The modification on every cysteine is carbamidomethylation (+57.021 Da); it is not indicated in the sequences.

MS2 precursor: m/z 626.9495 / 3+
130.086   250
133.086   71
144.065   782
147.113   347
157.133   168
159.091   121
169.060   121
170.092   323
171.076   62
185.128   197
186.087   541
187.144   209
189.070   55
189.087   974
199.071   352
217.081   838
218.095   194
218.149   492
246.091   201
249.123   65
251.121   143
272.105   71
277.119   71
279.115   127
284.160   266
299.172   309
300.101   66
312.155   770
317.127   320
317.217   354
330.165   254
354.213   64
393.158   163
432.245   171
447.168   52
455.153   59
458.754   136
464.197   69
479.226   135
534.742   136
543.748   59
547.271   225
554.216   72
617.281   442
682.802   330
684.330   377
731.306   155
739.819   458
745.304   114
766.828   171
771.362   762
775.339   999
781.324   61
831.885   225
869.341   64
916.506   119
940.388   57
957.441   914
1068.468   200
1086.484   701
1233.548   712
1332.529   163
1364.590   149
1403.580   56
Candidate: DTIANMFEWSHDDVAK
Posterior probability: 99%
PTMs: none
Formula: C82H119N21O28S
Calculated monoisotopic mass: 1877.8254 Da
Mass error: +0.7 ppm
Bond coverage: 14 of 15
Precursor neutral mass: 1877.827 Da
Marked peaks:
m/z 147.113: y1
m/z 218.149: y2
m/z 317.217: y3
m/z 432.245: y4
m/z 547.271: y5
m/z 684.330: y6
m/z 771.362: y7
m/z 957.441: y8
m/z 479.226: y8^2+
m/z 1086.484: y9
m/z 543.748: y9^2+
m/z 1233.548: y10
m/z 617.281: y10^2+
m/z 1364.590: y11
m/z 682.802: y11^2+
m/z 739.819: y12^2+
m/z 775.339: y13^2+
m/z 831.885: y14^2+
m/z 217.081: b2
m/z 330.165: b3
m/z 130.086: y1-NH3
m/z 1068.468: y9-H2O
m/z 534.742: y9-H2O^2+
m/z 731.306: y12-NH3^2+
m/z 766.828: y13-NH3^2+
m/z 199.071: b2-H2O
m/z 312.155: b3-H2O
m/z 189.087: a2
m/z 157.133: int. IA-CO
m/z 185.128: int. IA
m/z 186.087: int. AN
m/z 218.095: int. NM-CO
m/z 246.091: int. NM
m/z 249.123: int. FE-CO
m/z 251.121: int. MF-CO
m/z 277.119: int. FE
m/z 279.115: int. MF
m/z 299.172: int. IAN
m/z 317.127: int. ANM
m/z 393.158: int. NMF
m/z 455.153: int. SHDD
m/z 464.197: int. ANMF
m/z 159.091: imm W

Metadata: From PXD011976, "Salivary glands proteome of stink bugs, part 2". This sample is of Nezara viridula origin. Sample details: material: salivary glands; sex and stage: mature female; extract: soluble protein extract, trypsin digest. The peptides come from proteins digested with trypsin. Spectra from Q Exactive Plus.